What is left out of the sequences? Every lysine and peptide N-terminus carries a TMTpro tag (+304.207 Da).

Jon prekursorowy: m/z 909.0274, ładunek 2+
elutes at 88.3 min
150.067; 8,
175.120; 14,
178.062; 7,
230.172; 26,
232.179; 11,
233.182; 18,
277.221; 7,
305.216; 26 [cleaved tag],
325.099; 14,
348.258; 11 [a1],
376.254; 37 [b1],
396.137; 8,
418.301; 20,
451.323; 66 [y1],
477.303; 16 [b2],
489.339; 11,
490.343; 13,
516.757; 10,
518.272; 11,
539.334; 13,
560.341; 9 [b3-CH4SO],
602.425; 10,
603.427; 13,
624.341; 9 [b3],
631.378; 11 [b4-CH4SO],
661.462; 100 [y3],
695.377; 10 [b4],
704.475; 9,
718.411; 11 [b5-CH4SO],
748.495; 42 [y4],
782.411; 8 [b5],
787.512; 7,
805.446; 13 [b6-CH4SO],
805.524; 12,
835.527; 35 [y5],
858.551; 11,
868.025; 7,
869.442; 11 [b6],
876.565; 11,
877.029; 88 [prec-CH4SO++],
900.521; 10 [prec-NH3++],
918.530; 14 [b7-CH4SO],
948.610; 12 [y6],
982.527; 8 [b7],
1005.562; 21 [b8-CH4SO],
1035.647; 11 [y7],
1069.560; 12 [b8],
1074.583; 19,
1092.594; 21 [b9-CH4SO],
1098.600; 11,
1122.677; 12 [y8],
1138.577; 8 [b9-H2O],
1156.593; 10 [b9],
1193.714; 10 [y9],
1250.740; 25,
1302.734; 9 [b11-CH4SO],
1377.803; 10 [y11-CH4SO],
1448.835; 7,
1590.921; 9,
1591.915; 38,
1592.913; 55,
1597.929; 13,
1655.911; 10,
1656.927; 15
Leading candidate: ATM(ox)ASSLSSPLK
Match confidence: 99%
Mods: oxidation on M3
Chemical formula: C66[13C]14H139N15[15N]4O25S
Calculated monoisotopic mass: 1816.0261 Da
Error: +7.8 ppm
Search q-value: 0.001
Protein match: 480-kDa ankyrinG (Ank3, W6PPR4)
Position in protein: 1693-1704

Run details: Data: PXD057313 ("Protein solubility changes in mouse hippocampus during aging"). The sample material stems from Mus musculus. The sample: run type: fraction series; material: hippocampus; fraction: 10. Protein cleavage by trypsin. MS2 spectra: HCD, acquired on Orbitrap Exploris 480.